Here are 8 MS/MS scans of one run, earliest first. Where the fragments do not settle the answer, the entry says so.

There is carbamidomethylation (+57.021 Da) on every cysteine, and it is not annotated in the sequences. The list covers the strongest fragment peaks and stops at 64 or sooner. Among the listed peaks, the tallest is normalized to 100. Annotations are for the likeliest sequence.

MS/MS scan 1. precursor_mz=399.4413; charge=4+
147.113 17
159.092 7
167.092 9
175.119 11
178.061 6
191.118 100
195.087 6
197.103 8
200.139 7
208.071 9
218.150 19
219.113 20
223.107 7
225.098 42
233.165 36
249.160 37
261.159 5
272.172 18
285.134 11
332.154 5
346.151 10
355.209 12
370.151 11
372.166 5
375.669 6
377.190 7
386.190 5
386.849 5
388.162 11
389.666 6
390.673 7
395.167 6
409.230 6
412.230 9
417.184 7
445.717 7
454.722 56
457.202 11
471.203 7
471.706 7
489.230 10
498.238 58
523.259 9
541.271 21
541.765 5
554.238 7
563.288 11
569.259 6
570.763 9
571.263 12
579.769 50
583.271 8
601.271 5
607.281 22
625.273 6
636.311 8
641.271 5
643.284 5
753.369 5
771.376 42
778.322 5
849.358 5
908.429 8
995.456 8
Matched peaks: none
Match: not identified

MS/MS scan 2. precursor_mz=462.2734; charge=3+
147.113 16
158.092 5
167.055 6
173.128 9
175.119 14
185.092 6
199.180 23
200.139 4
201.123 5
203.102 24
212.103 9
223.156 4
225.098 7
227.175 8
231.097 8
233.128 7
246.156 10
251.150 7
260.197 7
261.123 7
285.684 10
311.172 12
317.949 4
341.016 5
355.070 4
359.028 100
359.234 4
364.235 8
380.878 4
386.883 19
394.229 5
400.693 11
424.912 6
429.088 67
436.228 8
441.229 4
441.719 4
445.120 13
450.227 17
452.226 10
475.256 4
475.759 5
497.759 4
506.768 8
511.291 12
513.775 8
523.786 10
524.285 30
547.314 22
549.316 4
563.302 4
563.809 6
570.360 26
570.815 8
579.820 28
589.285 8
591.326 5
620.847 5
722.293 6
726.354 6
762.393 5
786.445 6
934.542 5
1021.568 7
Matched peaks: {"y1 +K": 147.113, "y2 +L": 260.197, "y5 +PNV": 570.360, "y5(2+)": 285.684, "y8 +LNH": 934.542, "y9 +S": 1021.568, "y9(2+)": 511.291, "y10(2+) +H": 579.820, "y10(3+)": 386.883, "b2 +IL": 227.175, "b3 +H": 364.235, "b9(2+)": 513.775, "b10(2+) +V": 563.302, "y10-H2O(2+)": 570.815, "a2": 199.180, "int. PNV": 311.172, "int. HSLN": 452.226, "b10(2+) 13C": 563.809}
Match: ILHSLNHPNVLK
Certainty: 0.90
Cleavages seen: 7 of 11
Residues the ladder does not order: L5-H7, P8-N9

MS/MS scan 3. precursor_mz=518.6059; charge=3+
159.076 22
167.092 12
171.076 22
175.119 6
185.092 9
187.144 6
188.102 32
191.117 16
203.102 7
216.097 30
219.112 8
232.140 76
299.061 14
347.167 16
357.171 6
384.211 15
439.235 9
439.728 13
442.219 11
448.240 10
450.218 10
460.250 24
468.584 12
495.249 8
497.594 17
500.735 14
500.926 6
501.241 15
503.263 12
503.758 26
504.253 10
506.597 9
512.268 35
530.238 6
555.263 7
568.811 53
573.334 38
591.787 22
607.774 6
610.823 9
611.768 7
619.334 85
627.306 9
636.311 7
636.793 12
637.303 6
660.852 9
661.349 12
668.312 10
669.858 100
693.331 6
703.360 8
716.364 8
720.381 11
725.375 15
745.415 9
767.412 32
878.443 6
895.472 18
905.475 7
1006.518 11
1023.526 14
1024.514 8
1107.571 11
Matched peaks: {"y1 +R": 175.119, "y4 +DGI": 460.250, "y8": 1023.526, "y8(2+)": 512.268, "y9(2+) +L": 568.811, "y10(2+) +T": 619.334, "y11(2+) +T": 669.858, "b2 +SQ": 216.097, "y8-H2O(2+)": 503.263, "y8-NH3(2+)": 503.758, "y10-NH3(2+)": 610.823, "y11-H2O(2+)": 660.852, "y11-NH3(2+)": 661.349, "y12-NH3(2+)": 725.375, "a2": 188.102, "int. TT-H2O": 185.092, "int. TT": 203.102}
Match: SQTTLRYFPDGIR
Certainty: 0.80

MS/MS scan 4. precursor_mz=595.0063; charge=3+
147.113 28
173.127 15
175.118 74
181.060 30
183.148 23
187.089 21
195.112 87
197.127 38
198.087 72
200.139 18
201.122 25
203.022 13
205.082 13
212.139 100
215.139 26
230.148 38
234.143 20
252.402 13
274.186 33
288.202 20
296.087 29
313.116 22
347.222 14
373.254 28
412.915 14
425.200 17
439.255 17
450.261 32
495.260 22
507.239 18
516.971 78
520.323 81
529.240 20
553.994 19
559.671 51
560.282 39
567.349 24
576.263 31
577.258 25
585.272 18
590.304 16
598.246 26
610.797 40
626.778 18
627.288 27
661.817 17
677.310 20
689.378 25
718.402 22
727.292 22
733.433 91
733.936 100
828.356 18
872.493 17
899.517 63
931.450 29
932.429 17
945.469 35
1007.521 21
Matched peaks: none
Match: no confident match

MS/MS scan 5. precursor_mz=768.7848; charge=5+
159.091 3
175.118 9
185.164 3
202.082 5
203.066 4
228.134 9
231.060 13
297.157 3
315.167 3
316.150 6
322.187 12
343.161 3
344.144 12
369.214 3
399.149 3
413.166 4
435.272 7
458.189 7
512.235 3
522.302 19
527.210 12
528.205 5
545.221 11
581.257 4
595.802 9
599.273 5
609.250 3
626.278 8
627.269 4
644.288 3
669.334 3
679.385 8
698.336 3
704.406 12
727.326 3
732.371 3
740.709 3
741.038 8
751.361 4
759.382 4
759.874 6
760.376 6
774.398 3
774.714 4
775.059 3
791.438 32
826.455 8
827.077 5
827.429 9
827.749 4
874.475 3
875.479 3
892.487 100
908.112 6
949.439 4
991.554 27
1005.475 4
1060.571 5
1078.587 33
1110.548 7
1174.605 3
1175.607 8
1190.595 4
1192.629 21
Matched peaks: none
Match: unknown

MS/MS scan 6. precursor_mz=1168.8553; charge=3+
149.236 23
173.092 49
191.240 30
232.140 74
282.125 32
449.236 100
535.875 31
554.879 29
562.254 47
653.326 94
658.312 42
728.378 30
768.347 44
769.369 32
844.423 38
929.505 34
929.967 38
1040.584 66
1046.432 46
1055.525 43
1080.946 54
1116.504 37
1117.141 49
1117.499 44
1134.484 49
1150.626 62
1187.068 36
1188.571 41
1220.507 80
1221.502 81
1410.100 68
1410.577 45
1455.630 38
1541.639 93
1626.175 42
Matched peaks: none
Match: no peptide assigned

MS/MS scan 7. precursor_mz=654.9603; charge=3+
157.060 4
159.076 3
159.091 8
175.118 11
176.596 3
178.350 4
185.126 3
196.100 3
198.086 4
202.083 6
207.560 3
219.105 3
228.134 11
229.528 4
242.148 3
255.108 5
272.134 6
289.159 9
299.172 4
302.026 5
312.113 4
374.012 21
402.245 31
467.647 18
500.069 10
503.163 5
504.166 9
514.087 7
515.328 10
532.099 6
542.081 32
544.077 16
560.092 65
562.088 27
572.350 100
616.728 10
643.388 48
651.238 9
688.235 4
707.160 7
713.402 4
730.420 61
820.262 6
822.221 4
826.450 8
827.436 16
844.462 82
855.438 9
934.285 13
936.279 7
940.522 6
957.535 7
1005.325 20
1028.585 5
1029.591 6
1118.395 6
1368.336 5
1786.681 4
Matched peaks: none
Match: unidentified

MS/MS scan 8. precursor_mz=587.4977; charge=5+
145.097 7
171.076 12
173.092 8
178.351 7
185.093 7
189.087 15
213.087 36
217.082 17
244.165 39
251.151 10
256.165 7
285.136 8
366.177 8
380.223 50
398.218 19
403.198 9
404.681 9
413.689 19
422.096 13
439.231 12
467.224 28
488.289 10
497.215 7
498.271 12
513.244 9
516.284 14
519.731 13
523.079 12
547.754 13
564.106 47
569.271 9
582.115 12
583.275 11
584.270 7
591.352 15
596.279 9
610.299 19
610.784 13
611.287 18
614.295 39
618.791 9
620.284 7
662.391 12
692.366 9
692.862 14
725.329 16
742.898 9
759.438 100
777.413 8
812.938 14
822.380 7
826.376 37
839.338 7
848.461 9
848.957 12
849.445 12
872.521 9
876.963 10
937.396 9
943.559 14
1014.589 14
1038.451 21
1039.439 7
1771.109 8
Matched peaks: none
Match: unknown

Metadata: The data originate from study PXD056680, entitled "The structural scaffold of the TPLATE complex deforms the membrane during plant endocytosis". The sample under study is from Arabidopsis thaliana. The study determines the structure and flexibility of the plant TPLATE endocytic complex by integrative structural approaches including crosslinking mass spectrometry. Enzyme: trypsin.